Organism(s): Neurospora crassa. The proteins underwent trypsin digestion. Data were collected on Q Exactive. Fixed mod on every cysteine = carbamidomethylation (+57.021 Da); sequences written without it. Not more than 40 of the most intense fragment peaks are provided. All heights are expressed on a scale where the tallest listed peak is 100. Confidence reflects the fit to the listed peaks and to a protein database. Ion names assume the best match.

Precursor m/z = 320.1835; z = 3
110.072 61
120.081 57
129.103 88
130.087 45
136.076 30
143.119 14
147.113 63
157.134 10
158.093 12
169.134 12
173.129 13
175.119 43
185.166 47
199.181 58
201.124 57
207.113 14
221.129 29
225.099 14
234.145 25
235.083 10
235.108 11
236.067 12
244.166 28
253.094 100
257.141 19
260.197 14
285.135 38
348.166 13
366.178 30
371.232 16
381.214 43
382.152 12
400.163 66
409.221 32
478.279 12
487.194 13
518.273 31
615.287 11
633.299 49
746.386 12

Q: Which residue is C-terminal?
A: Lysine, symbol K.

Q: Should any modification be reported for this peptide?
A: No modifications to list.

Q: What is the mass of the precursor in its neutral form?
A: 957.529 Da = 3 × (m/z − 1.00728).

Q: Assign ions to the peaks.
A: y_1+ at 147.113; y_2+ at 234.145; y_3+ at 381.214; y_4+ at 518.273; y_5+ at 633.299; y_6+ at 746.386; y_1-H2O+ at 129.103; y_1-NH3+ at 130.087; y_5-H2O+ at 615.287; a_2+ at 185.166; int. IDH at 366.178; int. DHF at 400.163; int. DHFS at 487.194; imm(H) at 110.072; imm(F) at 120.081

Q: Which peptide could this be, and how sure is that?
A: VLIDHFSK
Match probability: 0.99
Next best: none

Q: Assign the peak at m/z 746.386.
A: Peak at m/z 746.386, assigned y_6+: the last 6 residues (IDHFSK), charge 1+.

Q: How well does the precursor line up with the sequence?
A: The m/z should be 320.1834 in theory, so the error is +0.3 ppm.

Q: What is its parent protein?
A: Chaperone dnaK (NCU00692, Q7SHW2), residues 246 to 253.

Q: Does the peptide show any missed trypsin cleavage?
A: No, none.